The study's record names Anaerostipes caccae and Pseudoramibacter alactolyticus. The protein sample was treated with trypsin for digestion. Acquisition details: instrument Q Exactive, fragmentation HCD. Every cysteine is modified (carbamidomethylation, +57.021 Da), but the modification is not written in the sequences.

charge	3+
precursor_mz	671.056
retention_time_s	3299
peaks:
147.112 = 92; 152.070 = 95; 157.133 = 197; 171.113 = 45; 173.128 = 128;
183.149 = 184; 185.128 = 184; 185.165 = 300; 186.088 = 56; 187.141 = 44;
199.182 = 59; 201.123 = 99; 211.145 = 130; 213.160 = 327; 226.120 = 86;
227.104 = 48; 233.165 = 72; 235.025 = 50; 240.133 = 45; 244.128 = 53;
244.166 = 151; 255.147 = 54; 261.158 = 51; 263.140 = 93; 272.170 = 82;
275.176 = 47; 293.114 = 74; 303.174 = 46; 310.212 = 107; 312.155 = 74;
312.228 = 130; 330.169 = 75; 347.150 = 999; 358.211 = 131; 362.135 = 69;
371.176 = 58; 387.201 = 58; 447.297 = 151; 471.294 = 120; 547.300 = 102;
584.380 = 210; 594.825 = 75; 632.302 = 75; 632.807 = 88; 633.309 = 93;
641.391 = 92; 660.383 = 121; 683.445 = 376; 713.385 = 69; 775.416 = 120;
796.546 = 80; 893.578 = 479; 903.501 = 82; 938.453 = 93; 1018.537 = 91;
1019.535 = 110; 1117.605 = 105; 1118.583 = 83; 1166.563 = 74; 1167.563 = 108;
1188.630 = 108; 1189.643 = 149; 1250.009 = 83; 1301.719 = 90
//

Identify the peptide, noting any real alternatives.
LVVIDTYEGQPLVLINPK, 99%

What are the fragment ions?
y1 147.112, a2 185.165, b2 213.160, y2 244.166, int PLV 310.212, int IDT-H2O 312.155, b3 312.228, int IDT 330.169, y3 358.211, y8^2+ 447.297, y4 471.294, y5 584.380, b6 641.391, y6 683.445, y8 893.578, b10 1118.583

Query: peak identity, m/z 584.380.
The m/z 584.380 peak is y5, meaning the last 5 residues (LINPK), charge 1+.

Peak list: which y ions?
y1, y2, y3, y4, y5, y6 and y8.

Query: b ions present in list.
b2, b3, b6 and b10.

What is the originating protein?
Peptide deformylase (def, B0MGA2, Anaerostipes caccae), residues 58 to 75.